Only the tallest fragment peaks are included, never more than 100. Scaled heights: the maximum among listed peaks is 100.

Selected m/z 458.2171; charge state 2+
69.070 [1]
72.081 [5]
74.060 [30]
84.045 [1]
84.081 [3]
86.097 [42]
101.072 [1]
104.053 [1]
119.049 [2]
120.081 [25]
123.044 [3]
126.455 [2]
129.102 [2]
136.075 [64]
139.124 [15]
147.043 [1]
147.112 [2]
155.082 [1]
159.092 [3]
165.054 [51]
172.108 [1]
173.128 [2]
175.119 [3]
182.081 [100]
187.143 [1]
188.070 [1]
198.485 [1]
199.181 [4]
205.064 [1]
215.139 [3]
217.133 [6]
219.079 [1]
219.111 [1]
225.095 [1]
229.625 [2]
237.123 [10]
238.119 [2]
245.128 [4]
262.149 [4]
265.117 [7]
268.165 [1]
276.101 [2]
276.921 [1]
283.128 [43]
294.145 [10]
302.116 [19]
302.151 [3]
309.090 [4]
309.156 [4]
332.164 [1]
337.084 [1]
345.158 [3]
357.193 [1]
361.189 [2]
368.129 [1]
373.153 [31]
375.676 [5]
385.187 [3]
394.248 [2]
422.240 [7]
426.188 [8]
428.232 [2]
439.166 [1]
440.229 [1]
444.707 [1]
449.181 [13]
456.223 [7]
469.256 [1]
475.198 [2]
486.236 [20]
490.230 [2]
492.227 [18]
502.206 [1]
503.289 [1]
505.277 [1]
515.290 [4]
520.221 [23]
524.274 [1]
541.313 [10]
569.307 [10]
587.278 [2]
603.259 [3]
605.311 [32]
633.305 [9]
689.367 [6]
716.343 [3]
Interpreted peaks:
182.08	y1 +Y
283.13	y2 +T
245.13	b2 +FP
302.15	b3 +G
449.18	b4 +M(ox)
520.22	b5 +A
633.31	b6 +I
265.12	y2-H2O
385.19	b4-CH4SO
456.22	b5-CH4SO
502.21	b5-H2O
569.31	b6-CH4SO
716.34	b7-H2O
217.13	a2
492.23	a5
605.31	a6
155.08	int. PG
187.14	int. IT-CO
205.06	int. GM(ox)
215.14	int. IT
219.08	int. M(ox)A
276.10	int. GM(ox)A
302.12	int. PGM(ox)
332.16	int. M(ox)AI
373.15	int. PGM(ox)A
486.24	int. PGM(ox)AI
74.06	Imm-T
86.10	Imm-L/I
104.05	Imm-M
120.08	Imm-F
136.08	Imm-Y
Candidate peptides:
#1 FPGM(ox)AITY - 0.99
PTMs: oxidation on M4 | Intensity explained: 71% | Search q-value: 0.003 | Taxon: Sordaria macrospora | Neutral mass: 914.420 Da | Cleavage: one end was not made by the enzyme | Residues the ladder does not order: F1-P2

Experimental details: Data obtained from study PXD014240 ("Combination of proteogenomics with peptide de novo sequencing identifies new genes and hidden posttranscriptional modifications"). Biological source: Sordaria macrospora. Sample conditions: strain: R19027 (wild type); genotype: wild type; genome: PRJNA391581; material: mycelium; time: 7 days; medium: BMM liquid medium; method: trypsin digestion, pH 8. The proteins had been digested by trypsin.